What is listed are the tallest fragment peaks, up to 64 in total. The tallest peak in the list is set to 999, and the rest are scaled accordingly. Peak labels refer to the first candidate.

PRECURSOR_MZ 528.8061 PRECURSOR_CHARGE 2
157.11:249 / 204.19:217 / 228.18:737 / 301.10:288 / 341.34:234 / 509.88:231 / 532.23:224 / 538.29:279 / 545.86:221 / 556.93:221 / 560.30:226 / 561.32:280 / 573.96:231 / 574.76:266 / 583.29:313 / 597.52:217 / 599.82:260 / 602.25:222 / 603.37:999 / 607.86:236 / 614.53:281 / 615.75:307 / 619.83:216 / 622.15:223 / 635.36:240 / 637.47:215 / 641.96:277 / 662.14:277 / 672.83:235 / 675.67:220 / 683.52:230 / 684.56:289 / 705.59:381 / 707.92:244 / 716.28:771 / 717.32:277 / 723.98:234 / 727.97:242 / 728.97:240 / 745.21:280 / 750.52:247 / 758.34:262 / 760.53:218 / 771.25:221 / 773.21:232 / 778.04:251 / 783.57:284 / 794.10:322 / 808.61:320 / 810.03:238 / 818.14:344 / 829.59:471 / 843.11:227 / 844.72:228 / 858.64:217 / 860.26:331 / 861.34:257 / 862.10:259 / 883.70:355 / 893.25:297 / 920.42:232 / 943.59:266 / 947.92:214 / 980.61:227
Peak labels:
204.19: y2
532.23: y5
603.37: y6
716.28: y7
829.59: y8
943.59: y9
228.18: b2
341.34: b3
717.32: y7 isotope
Candidate: LNLIANDVGK [99%]
Mods: none; Chemical formula: C46H81N13O15; Calculated monoisotopic mass: 1055.5975 Da; Precursor mass error: +0.1 ppm; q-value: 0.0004; Protein match: Cytochrome bo(3) ubiquinol oxidase subunit 2 (cyoA, P57544); Location: 184-193; Neutral mass: 1055.598 Da; Order taken from the database: N6-V8, G9-K10

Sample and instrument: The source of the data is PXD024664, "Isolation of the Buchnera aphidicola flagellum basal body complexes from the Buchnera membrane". The specimen is from Buchnera aphidicola str. APS (Acyrthosiphon pisum). Sample conditions: strain: APS (symbiont of Acyrthosiphon pisum); material: Buchnera cells isolated from pea aphids; host: Acyrthosiphon pisum line LSR1, 4th instar. Proteolytic enzyme: trypsin. Which instrument? Orbitrap Fusion. Low-resolution MS/MS; allow 0.5 m/z on fragment masses.